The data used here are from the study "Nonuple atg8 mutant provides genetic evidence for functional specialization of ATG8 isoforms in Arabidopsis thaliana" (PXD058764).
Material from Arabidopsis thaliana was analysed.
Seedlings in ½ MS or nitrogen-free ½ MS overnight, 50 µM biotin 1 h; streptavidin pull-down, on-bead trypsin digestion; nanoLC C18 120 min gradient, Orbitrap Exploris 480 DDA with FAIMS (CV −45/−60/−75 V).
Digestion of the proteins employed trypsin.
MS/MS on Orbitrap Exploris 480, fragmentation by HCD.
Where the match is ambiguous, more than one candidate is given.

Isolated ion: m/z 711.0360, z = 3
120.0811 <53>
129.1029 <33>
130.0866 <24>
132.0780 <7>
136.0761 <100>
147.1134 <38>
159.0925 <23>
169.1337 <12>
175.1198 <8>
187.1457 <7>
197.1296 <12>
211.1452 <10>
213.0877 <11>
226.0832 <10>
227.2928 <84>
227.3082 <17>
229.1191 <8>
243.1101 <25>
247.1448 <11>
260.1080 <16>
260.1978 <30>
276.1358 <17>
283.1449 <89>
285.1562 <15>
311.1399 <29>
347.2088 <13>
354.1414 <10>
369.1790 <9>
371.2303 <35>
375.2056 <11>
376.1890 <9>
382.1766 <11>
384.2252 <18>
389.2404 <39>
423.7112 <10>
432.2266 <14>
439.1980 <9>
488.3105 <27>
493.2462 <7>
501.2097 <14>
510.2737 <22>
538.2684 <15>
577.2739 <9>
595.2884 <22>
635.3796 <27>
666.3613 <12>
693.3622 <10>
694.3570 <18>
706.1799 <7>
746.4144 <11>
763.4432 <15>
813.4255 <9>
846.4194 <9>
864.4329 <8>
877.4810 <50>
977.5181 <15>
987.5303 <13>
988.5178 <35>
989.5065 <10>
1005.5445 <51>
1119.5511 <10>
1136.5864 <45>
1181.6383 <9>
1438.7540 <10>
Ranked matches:
1) YFAGVGVSTLMQNQFVELK 99%
PTMs: none
Elemental formula: C98H151N23O28S
Bonds covered: 15 of 18
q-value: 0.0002
Explained peaks: {"immonium F": 120.0811, "y1-H2O": 129.1029, "y1-NH3": 130.0866, "immonium Y": 136.0761, "y1": 147.1134, "internal VE": 229.1191, "internal QN": 243.1101, "internal FV": 247.1448, "internal MQ": 260.1080, "y2": 260.1978, "internal QF": 276.1358, "a2": 283.1449, "internal AGVG": 285.1562, "b2": 311.1399, "y3-H2O": 371.2303, "internal QFV": 375.2056, "internal FVE": 376.1890, "b3": 382.1766, "y3": 389.2404, "b4": 439.1980, "y4": 488.3105, "a5": 510.2737, "b5": 538.2684, "b6-H2O": 577.2739, "b6": 595.2884, "y5": 635.3796, "a7": 666.3613, "b7": 694.3570, "y6-NH3": 746.4144, "y6": 763.4432, "b9-H2O": 864.4329, "y7": 877.4810, "b10-H2O": 977.5181, "y8-H2O": 987.5303, "y8-NH3": 988.5178, "y8": 1005.5445, "y9-NH3": 1119.5511, "y9": 1136.5864}